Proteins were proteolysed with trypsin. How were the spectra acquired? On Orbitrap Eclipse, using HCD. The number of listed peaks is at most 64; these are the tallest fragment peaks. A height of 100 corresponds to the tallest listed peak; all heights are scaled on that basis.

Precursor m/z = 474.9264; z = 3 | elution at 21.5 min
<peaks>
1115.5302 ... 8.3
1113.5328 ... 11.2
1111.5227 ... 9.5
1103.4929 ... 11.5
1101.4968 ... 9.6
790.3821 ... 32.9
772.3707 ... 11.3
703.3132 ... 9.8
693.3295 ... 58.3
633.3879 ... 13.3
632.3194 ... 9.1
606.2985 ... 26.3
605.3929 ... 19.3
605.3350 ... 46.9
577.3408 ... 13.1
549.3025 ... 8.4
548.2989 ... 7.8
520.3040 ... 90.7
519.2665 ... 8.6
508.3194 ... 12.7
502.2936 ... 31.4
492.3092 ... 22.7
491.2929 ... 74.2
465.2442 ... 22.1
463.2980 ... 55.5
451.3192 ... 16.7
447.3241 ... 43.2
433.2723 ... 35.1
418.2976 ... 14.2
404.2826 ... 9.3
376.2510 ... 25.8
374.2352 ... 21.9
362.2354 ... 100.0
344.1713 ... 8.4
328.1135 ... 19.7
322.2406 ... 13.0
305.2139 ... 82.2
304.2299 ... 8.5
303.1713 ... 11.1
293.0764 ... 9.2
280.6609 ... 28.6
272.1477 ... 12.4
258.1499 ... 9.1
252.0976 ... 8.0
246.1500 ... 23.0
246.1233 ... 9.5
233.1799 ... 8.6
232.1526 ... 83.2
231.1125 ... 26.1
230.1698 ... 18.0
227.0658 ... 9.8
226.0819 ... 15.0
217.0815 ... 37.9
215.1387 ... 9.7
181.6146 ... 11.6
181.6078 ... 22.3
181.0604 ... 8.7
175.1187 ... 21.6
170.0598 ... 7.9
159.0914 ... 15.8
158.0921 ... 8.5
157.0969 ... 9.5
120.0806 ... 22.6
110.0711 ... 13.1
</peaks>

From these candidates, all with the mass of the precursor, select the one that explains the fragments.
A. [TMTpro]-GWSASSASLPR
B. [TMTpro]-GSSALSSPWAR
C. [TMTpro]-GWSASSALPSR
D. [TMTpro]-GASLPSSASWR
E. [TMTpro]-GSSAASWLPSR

D. Matched fragment ions of the b and y series: 2 for A, 2 for B, 2 for C, 9 for D and 2 for E.

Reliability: 99%
Peak annotations: {"158.0921": "y1-NH3", "159.0914": "imm W", "175.1187": "y1", "305.2139": "cleaved tag", "344.1713": "y2-NH3", "362.2354": "b1", "433.2723": "b2", "492.3092": "a3", "502.2936": "b3-H2O", "519.2665": "y4", "520.3040": "b3", "605.3929": "a4", "606.2985": "y5", "633.3879": "b4", "693.3295": "y6", "772.3707": "y7-H2O", "790.3821": "y7"}